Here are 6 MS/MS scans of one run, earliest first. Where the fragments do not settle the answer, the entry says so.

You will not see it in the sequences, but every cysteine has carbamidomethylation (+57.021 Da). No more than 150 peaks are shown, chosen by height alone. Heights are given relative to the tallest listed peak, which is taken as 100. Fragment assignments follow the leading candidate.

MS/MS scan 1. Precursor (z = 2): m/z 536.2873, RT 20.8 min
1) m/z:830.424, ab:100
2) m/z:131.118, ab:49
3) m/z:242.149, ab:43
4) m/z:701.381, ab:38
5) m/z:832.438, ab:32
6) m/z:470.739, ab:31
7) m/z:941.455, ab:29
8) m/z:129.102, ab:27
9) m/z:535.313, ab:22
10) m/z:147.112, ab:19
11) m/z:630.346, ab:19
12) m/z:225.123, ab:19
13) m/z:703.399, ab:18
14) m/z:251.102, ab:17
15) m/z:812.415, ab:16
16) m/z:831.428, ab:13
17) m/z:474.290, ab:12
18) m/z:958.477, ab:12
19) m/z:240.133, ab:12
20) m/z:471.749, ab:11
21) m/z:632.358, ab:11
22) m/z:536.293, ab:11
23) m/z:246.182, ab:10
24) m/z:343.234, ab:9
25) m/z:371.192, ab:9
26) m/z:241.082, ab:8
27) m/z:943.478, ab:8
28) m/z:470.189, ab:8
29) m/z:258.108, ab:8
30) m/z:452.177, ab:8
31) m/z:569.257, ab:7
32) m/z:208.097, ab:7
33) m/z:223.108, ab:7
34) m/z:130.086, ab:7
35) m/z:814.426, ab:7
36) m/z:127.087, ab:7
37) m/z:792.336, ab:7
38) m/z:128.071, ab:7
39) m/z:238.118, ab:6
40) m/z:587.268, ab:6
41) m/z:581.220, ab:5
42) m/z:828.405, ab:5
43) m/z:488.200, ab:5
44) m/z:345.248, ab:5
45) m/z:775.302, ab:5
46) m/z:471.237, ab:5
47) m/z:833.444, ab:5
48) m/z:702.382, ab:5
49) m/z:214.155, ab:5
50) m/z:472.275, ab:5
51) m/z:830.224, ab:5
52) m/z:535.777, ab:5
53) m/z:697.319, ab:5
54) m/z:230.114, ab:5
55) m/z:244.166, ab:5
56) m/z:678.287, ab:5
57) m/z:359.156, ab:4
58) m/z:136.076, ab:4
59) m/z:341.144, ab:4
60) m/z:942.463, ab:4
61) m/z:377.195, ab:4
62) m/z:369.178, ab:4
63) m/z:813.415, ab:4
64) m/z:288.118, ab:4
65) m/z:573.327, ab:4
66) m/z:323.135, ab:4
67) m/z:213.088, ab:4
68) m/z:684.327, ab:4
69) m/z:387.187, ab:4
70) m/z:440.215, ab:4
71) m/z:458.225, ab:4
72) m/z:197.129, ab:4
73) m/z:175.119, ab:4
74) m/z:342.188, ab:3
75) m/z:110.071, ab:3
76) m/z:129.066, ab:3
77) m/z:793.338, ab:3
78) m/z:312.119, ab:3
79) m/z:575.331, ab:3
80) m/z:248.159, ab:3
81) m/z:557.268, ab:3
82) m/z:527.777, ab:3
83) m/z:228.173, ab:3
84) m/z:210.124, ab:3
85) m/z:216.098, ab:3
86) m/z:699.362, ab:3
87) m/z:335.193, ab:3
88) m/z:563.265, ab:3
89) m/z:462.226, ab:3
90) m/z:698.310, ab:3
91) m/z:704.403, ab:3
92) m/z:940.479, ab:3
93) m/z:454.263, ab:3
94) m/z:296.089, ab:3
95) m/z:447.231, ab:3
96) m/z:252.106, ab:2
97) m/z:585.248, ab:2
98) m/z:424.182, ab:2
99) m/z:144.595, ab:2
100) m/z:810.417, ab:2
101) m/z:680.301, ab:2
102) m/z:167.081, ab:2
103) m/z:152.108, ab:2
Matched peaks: none
Match: no confident match

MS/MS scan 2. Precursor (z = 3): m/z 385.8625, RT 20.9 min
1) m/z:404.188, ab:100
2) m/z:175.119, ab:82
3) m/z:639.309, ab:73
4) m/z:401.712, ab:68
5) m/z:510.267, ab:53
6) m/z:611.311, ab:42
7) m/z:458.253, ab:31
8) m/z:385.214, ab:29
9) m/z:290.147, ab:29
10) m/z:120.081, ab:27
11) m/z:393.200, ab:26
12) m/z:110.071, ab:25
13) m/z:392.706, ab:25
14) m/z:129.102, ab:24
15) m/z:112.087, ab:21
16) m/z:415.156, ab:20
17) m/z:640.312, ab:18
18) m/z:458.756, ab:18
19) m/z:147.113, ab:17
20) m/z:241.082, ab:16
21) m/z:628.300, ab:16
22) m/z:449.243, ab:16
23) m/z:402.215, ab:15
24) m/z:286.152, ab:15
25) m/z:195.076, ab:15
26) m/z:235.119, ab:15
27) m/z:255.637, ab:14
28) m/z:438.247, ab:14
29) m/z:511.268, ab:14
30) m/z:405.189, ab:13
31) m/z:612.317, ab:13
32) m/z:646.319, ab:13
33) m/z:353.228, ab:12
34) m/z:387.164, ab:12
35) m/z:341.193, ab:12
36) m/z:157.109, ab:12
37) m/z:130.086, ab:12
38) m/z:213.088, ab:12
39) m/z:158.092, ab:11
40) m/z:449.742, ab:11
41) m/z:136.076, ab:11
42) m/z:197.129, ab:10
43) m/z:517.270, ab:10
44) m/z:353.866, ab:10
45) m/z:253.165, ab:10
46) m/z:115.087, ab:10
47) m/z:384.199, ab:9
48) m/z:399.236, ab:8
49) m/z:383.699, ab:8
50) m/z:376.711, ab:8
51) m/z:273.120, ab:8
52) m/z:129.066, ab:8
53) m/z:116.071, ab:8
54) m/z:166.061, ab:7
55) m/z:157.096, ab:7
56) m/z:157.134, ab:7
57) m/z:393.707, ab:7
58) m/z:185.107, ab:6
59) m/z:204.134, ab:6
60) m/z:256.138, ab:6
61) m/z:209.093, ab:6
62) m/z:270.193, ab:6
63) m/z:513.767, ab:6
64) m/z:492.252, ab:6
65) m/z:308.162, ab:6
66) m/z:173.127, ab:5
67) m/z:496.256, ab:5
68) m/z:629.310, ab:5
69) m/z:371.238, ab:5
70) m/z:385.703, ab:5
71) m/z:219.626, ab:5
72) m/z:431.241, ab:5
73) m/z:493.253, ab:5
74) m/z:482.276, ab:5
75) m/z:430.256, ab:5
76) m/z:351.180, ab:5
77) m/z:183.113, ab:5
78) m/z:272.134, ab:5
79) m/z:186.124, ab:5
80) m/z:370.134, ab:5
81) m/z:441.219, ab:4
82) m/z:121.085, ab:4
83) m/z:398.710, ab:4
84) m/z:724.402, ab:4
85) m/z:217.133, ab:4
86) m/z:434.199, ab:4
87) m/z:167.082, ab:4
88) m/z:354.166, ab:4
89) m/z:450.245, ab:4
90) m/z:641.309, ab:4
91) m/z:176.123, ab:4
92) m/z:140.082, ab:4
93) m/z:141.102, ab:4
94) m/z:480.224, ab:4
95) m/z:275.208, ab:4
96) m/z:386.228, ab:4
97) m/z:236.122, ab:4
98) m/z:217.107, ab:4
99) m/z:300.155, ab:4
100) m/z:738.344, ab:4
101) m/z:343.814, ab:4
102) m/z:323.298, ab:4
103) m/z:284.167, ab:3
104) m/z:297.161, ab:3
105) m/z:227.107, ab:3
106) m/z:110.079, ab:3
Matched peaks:
175.119: y1
290.147: y2
404.188: y3
517.270: y4
646.319: y5
401.712: y6²⁺
458.253: y7²⁺
513.767: y8²⁺
241.082: b2
354.166: b3
510.267: b4
255.637: b4²⁺
639.309: b5
157.109: y1-H2O
158.092: y1-NH3
272.134: y2-H2O
273.120: y2-NH3
628.300: y5-H2O
392.706: y6-H2O²⁺
393.200: y6-NH3²⁺
492.252: b4-H2O
213.088: a2
611.311: a5
270.193: internal LR
286.152: internal RE
399.236: internal LRE
112.087: imm. R-NH3
176.123: y1+i
256.138: b4²⁺+i
402.215: y6²⁺+i
405.189: y3+i
458.756: y7²⁺+i
511.268: b4+i
612.317: a5+i
640.312: b5+i
641.309: b5+2i
Match: EE[Dehydrated]LRELNDR
Match confidence: likely
Other possibilities: E[Dehydrated]ELRELNDR (unlikely); EELRE[Dehydrated]LNDR (unlikely)

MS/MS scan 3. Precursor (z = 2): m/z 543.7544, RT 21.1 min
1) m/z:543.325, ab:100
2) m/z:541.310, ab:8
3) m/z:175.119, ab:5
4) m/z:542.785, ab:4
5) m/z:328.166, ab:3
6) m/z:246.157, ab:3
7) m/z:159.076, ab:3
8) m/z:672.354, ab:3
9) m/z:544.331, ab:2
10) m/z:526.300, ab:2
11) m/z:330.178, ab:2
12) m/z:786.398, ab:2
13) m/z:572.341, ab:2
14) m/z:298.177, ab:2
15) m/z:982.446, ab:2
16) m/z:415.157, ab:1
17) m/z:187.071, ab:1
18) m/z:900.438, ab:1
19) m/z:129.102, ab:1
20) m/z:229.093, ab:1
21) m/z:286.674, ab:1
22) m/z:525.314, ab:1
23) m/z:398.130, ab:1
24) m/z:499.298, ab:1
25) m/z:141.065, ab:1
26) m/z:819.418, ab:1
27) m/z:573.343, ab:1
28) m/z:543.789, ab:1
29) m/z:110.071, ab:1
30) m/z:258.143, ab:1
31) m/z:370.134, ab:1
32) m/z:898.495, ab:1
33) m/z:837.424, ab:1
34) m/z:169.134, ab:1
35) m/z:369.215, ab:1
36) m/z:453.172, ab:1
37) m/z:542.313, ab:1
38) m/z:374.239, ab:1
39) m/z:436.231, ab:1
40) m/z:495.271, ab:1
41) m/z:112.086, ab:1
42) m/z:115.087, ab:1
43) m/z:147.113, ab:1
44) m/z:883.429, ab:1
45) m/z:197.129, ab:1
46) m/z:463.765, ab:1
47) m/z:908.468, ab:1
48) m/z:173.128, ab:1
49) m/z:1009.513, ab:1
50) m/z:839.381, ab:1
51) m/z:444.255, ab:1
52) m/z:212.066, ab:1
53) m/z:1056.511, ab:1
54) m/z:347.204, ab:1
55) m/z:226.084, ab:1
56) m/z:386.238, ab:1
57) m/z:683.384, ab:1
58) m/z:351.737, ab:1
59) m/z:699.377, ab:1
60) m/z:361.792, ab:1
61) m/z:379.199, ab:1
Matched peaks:
175.119: y1
246.157: y2
541.310: y5
672.354: y6
786.398: y7
900.438: y8
187.071: b2
415.157: b4
328.166: y6-NH3²⁺
398.130: b4-NH3
159.076: a2
229.093: internal NN
112.086: imm. R-NH3
542.313: y5+i
Match: DANNMP[Oxidation]VT[Dehydrated]AR
Match confidence: possible
Other possibilities: DANNM[Oxidation]PVT[Dehydrated]AR (unlikely)

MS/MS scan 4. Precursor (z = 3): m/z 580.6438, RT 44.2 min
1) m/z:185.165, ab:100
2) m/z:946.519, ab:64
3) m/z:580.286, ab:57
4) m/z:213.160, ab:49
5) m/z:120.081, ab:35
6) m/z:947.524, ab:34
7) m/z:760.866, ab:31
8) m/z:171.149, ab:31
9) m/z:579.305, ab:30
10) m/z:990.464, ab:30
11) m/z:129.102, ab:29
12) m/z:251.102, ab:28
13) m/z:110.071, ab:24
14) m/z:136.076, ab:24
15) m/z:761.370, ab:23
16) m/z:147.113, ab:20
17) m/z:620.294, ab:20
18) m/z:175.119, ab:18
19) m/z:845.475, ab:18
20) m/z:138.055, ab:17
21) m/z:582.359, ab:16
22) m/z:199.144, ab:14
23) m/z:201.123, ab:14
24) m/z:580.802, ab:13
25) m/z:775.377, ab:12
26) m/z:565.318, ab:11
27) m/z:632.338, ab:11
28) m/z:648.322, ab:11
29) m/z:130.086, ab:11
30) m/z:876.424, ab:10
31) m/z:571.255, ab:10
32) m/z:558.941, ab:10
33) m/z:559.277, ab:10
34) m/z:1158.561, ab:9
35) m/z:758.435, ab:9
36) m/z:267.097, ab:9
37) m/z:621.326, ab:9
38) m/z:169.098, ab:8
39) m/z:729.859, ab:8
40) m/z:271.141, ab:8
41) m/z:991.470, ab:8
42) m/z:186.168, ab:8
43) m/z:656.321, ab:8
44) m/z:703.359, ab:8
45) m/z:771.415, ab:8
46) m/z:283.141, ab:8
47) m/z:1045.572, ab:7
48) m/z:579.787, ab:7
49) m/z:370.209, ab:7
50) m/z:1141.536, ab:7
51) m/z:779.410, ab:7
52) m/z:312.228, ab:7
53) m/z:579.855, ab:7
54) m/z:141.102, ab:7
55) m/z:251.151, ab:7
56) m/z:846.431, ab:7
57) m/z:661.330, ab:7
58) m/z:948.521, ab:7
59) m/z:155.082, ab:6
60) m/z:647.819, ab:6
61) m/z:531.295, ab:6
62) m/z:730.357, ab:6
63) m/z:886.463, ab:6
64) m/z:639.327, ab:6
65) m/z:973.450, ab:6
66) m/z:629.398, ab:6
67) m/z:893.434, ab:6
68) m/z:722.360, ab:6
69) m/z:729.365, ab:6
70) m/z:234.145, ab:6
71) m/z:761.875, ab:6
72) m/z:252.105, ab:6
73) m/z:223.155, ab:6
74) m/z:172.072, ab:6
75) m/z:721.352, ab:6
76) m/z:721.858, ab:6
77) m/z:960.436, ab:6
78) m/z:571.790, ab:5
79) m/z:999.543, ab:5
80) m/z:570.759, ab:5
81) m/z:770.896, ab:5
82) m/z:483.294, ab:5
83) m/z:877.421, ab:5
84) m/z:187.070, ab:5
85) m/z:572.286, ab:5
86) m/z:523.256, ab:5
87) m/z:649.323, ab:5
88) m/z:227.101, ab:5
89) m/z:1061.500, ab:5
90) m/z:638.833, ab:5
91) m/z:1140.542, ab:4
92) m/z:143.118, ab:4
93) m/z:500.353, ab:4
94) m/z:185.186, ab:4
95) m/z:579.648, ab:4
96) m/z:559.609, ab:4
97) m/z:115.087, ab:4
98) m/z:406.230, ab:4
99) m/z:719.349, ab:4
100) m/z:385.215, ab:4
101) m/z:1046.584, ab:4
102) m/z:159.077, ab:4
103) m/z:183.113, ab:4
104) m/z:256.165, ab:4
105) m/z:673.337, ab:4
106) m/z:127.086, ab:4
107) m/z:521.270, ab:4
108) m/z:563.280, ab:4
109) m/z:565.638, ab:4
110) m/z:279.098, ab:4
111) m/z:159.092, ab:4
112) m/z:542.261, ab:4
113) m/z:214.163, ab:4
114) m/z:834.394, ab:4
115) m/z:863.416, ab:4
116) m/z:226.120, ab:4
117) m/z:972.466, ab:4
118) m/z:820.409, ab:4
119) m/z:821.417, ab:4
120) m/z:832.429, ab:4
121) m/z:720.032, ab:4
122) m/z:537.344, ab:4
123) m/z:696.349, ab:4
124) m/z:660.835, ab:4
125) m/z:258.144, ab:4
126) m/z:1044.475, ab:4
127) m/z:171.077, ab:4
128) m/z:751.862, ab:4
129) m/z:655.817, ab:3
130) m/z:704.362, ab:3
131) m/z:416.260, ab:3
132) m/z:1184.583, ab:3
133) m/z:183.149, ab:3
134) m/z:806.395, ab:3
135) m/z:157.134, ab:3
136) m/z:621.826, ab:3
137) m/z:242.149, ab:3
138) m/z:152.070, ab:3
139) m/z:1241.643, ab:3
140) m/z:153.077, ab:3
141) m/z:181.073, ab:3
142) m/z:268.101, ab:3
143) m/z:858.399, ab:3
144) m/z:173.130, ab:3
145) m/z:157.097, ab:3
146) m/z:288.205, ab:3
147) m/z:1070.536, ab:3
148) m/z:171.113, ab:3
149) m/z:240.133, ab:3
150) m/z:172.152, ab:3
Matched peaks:
147.113: y1
234.145: y2
251.151: y5²⁺
661.330: y6
775.377: y7
876.424: y8
990.464: y9
1061.500: y10
1158.561: y11
213.160: b2
312.228: b3
582.359: b6
129.102: y1-H2O
130.086: y1-NH3
370.209: y4-H2O
483.294: y5-H2O
242.149: y5-H2O²⁺
972.466: y9-H2O
973.450: y9-NH3
1044.475: y10-NH3
1140.542: y11-H2O
1141.536: y11-NH3
185.165: a2
256.165: internal VVG
271.141: internal VGN
283.141: internal NPA
186.168: a2+i
214.163: b2+i
877.421: y8+i
991.470: y9+i
Match: VIVVGNPANTNCLT[Dehydrated]ASK
Match confidence: likely

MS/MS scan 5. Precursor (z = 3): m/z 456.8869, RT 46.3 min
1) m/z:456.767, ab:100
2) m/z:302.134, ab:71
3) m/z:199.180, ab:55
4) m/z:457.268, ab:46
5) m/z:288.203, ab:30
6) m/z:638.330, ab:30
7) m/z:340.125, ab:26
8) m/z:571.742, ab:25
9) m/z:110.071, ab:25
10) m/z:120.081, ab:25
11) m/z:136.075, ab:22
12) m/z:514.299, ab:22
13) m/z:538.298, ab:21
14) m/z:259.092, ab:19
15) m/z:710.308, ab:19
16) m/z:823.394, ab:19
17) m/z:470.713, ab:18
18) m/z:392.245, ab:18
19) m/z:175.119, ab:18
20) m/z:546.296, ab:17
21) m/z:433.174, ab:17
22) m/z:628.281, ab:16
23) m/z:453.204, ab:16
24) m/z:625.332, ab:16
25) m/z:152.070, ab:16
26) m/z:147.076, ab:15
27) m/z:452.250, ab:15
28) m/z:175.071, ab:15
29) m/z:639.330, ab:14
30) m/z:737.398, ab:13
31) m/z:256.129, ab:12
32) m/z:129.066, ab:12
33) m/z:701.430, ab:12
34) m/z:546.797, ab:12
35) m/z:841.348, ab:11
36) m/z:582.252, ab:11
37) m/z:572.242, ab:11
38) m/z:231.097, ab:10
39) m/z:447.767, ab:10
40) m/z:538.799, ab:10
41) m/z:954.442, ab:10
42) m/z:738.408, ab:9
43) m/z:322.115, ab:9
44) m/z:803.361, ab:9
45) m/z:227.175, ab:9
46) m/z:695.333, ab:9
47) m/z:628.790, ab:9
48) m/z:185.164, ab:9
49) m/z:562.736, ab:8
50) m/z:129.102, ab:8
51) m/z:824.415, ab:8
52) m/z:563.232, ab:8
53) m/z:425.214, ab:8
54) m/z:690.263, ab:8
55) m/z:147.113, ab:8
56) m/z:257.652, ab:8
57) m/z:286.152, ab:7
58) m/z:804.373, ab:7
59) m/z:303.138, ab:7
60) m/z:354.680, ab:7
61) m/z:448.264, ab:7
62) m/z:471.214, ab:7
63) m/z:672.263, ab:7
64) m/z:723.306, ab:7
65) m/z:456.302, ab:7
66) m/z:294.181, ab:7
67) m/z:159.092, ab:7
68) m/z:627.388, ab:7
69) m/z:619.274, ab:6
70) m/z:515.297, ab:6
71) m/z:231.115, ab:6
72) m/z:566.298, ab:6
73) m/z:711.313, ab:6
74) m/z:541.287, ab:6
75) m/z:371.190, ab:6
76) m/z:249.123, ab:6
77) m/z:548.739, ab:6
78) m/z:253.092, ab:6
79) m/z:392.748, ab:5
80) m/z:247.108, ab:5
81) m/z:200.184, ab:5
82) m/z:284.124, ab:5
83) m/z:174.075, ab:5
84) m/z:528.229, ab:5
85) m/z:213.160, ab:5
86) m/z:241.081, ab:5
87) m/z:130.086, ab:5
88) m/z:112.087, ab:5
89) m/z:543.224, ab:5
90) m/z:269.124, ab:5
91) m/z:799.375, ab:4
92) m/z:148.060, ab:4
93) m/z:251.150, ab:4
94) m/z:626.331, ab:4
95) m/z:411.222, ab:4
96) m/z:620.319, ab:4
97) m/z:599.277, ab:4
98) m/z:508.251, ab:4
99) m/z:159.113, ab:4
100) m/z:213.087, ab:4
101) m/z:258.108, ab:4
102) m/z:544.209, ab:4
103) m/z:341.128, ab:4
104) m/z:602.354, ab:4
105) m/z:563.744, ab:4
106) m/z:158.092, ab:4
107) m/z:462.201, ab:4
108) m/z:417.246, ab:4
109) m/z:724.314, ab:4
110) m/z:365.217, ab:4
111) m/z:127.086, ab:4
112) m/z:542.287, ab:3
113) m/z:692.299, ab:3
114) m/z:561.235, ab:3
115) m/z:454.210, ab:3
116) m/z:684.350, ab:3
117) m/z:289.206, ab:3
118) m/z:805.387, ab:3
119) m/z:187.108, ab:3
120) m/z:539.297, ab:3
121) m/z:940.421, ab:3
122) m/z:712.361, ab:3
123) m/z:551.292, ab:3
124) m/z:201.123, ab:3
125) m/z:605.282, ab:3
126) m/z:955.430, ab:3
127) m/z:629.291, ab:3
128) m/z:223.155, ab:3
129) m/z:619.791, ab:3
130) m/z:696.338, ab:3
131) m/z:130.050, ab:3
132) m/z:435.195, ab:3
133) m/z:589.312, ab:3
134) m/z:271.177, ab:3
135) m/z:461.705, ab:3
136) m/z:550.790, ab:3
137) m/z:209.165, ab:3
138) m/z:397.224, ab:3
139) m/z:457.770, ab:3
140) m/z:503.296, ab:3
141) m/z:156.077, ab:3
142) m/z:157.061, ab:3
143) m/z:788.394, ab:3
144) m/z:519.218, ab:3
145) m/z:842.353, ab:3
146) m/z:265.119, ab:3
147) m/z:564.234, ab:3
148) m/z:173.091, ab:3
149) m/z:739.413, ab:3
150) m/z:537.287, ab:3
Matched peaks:
148.060: y1
231.097: y2
302.134: y3
433.174: y4
561.235: y5
803.361: y7
940.421: y8
470.713: y8²⁺
528.229: y9²⁺
571.742: y10²⁺
628.281: y11²⁺
227.175: b2
566.298: b5
130.050: y1-H2O
213.087: y2-H2O
284.124: y3-H2O
543.224: y5-H2O
544.209: y5-NH3
672.263: y6-H2O
461.705: y8-H2O²⁺
462.201: y8-NH3²⁺
519.218: y9-H2O²⁺
562.736: y10-H2O²⁺
619.274: y11-H2O²⁺
209.165: b2-H2O
411.222: b4-H2O
199.180: a2
538.298: a5
322.115: internal SDH-H2O
340.125: internal SDH
371.190: internal IEQ
508.251: internal HIEQ
110.071: imm. H
200.184: a2+i
303.138: y3+i
341.128: internal SDH+i
471.214: y8²⁺+i
539.297: a5+i
563.232: y10-H2O²⁺+i
572.242: y10²⁺+i
Match: LLSDHIEQMAT[Dehydrated]E
Match confidence: probable
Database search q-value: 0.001

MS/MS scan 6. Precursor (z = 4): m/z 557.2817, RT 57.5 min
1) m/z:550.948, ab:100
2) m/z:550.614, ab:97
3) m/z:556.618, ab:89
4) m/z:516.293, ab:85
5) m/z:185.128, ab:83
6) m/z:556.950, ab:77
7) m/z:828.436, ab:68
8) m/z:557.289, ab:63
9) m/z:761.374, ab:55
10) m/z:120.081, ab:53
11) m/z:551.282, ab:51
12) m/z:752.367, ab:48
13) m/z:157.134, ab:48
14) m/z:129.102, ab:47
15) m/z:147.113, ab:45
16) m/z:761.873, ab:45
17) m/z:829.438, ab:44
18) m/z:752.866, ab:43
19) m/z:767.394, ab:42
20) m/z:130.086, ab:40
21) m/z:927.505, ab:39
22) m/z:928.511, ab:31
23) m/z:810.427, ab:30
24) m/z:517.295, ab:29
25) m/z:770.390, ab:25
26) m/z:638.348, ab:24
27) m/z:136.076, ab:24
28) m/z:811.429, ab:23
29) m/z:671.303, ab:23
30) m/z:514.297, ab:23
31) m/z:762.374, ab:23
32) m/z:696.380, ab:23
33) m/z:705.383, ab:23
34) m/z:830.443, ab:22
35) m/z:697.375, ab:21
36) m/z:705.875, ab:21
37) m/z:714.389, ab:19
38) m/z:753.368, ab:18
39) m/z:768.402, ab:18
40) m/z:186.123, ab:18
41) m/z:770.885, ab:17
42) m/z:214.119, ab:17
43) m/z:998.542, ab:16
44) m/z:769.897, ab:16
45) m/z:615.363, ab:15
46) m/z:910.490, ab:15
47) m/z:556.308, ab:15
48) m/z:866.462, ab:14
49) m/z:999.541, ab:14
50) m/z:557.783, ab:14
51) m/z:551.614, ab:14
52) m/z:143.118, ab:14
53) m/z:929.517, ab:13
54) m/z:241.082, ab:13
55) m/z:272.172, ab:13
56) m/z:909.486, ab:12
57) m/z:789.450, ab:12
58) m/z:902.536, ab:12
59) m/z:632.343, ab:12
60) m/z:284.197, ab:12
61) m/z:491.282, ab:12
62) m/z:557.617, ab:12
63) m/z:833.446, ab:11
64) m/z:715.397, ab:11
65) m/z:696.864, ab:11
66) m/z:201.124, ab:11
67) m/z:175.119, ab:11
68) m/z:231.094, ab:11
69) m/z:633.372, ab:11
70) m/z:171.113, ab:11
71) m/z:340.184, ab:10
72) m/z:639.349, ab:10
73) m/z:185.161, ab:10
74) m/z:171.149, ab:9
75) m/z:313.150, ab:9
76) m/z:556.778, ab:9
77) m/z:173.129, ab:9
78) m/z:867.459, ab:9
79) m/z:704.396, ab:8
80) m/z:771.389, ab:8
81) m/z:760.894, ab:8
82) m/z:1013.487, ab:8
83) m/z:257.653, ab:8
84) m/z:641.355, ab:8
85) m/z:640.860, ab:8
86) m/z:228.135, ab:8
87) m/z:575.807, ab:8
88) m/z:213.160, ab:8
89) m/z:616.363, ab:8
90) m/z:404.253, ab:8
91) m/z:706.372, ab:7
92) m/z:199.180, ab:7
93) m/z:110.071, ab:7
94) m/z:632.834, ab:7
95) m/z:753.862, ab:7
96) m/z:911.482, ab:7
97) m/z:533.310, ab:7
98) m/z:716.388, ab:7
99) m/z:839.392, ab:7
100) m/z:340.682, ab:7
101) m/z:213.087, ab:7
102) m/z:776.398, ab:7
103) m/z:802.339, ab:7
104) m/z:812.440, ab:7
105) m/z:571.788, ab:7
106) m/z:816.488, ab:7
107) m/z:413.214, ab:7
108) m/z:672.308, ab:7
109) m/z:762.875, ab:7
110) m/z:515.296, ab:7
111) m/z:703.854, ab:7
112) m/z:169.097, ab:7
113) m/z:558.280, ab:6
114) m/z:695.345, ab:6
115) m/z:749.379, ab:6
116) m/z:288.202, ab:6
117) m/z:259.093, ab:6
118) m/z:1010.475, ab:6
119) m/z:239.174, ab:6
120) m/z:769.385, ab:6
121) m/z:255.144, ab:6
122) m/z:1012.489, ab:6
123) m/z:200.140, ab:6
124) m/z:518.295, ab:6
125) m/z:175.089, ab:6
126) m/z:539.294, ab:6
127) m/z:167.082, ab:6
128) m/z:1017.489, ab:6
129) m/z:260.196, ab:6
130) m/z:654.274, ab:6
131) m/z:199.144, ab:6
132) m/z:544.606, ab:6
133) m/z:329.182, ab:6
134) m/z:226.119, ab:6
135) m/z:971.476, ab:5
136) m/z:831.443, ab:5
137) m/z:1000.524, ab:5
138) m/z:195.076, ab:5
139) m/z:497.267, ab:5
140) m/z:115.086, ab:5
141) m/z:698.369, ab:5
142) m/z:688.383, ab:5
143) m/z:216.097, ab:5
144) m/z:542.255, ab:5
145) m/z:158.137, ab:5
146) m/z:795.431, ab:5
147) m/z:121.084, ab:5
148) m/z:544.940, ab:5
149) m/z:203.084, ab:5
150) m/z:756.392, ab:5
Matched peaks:
175.119: y1
288.202: y2
514.297: y4
257.653: y4²⁺
776.398: y6
201.124: b2
671.303: b6
1010.475: b9
497.267: y4-NH3
769.385: y14-NH3²⁺
1017.489: b19-NH3²⁺
173.129: a2
110.071: imm. H
120.081: imm. F
121.084: imm. F+i
515.296: y4+i
672.308: b6+i
Match: TVEHGFPNQPSALAFDPELR selected as M+1
Match confidence: unlikely

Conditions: Organisms in this study: Homo sapiens and Mus musculus. Experimental condition: strain: C57BL/6; material: cerebellum; genotype: Sacs knockout; extract: whole tissue lysate (8 M urea); method: Orbitrap Exploris 480. enzyme=trypsin. The peptide ions were fragmented by HCD.